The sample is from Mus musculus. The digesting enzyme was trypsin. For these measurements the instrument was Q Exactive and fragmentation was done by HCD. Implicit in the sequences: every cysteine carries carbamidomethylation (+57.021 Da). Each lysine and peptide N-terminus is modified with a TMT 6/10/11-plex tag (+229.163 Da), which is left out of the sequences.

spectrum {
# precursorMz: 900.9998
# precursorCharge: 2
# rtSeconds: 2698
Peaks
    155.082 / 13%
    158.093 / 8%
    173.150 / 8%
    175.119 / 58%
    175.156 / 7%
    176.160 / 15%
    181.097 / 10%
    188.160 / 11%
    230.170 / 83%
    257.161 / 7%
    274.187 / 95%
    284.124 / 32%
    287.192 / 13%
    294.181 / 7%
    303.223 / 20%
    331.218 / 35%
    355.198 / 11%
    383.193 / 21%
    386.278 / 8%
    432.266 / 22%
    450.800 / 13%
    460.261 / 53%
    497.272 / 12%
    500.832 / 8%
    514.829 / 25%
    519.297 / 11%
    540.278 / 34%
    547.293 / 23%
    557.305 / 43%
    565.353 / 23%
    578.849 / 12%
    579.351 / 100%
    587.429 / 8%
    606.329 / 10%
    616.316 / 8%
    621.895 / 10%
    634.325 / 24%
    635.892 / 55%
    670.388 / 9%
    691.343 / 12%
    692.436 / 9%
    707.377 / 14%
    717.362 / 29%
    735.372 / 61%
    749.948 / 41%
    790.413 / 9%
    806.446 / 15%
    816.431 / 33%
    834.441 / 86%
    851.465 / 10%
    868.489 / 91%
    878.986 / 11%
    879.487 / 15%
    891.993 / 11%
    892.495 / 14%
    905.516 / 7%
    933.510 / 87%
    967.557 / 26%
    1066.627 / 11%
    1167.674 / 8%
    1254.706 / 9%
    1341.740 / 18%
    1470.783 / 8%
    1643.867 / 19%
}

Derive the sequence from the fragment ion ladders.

The uncharged mass of the precursor at m/z 900.9998 (2+) is 1799.985 Da.

Beginning at water plus a proton (19.018), read the y ions from the C-terminus:
y1 175.119: +156.101 = R
y2 274.187: +99.068 = V
y? 557.305: +283.118 = tentatively P + W, order unknown
y? 670.388: +113.083 = L/I
y? 868.489: +198.101 = tentatively P + T, order unknown
y? 967.557: +99.068 = V
y? 1066.627: +99.070 = V
y? 1167.674: +101.047 = T
y? 1254.706: +87.032 = S
y? 1470.783: +216.077 = tentatively D + T, or E + S, order unknown
From the last y ion to the whole peptide (MH+): 330.21 = T with the terminal +229.16

b series, N-terminal end first, starting from the mass of a proton (1.007):
b1 331.218: +330.211 = T with the terminal +229.16
b2 460.261: +129.043 = E
b3 547.293: +87.032 = S
b4 634.325: +87.032 = S
b5 735.372: +101.047 = T
b6 834.441: +99.069 = V
b7 933.510: +99.069 = V
b? 1341.740: +408.230 = an unresolved gap

Across the two ladders, b 1341.740 to the complement of y 557.305: 97.05 = P
Across the two ladders, b 1341.740 to the complement of y 274.187: 186.07 = tentatively W, or A + D, or E + G, order unknown

These singly charged ions give only part of the sequence: TESSTVV[198.101 Da]LP[186.07 Da]VR. Any L could be I.

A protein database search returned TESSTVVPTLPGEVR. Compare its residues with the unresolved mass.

198.101: PT, 198.100 by calculation
186.07: GE, 186.064 by calculation
Its calculated mass is 1799.983 Da, and the precursor gives 1799.985.

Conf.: secure
Peak annotations: 274.187 is y2, 868.489 is y8, 933.510 is b7, 834.441 is b6, 230.170 is whole tag, 735.372 is b5, 175.119 is y1, 460.261 is b2, 557.305 is y5, 331.218 is b1, 540.278 is y5-17, 816.431 is b6-18, 284.124 is internal PGE, 717.362 is b5-18, 967.557 is y9, 634.325 is b4, 547.293 is b3, 432.266 is a2, 383.193 is internal PGEV, 303.223 is a1, 1341.740 is b11, 806.446 is a6, 892.495 is parent-18^2+ iso1, 707.377 is a5, 155.082 is internal PG, 519.297 is a3, 1066.627 is y10, 891.993 is parent-18^2+, 606.329 is a4, 851.465 is y8-17, 1254.706 is y12, 670.388 is y6, 1470.783 is y14, 158.093 is y1-17, 1167.674 is y11, 616.316 is b4-18, 257.161 is y2-17, 905.516 is a7